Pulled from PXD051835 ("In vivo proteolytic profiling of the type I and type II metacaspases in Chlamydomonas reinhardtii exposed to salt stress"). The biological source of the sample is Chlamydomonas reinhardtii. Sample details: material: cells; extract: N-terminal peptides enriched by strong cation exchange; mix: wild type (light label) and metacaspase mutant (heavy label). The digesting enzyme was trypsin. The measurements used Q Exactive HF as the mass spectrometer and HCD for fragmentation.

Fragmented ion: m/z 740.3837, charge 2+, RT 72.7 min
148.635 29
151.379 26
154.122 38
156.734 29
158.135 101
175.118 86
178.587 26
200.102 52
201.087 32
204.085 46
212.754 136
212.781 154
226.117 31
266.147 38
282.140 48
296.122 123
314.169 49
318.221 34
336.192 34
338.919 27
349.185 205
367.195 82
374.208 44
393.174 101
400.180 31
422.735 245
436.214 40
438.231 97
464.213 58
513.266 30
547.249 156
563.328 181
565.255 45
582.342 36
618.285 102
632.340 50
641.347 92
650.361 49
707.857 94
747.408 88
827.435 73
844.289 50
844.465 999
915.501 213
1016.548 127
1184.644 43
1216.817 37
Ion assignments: 175.118 [y1 +R], 563.328 [y5], 650.361 [y6 +S], 747.408 [y7 +P], 374.208 [y7++], 844.465 [y8 +P], 422.735 [y8++], 915.501 [y9 +A], 1016.548 [y10 +T], 1184.644 [y12 +PA], 641.347 [y13++ +P], 296.122 [b3 +[Gln->pyro-Glu]-QSP], 393.174 [b4 +P], 464.213 [b5 +A], 565.255 [b6 +T], 632.340 [y6-H2O], 827.435 [y8-NH3], 547.249 [b6-H2O], 618.285 [b7-H2O], 436.214 [a5], 266.147 [internal PPA], 367.195 [internal PPAT], 438.231 [internal PPATA]
Best candidate: [Gln->pyro-Glu]-QSPPATAPPSPPPPR
Confidence: confident, 99%
Modifications: cyclisation to pyroglutamate on the N-terminus | Formula: C67H102N18O20 | Monoisotopic mass: 1478.7518 Da | Precursor mass error: +0.7 ppm | Explained intensity: 69% | Bond coverage: 10 of 14 | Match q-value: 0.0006 | Taxon: Chlamydomonas reinhardtii | Measured neutral mass: 1478.753 Da | Order not fixed by the main ion series: Q1-S2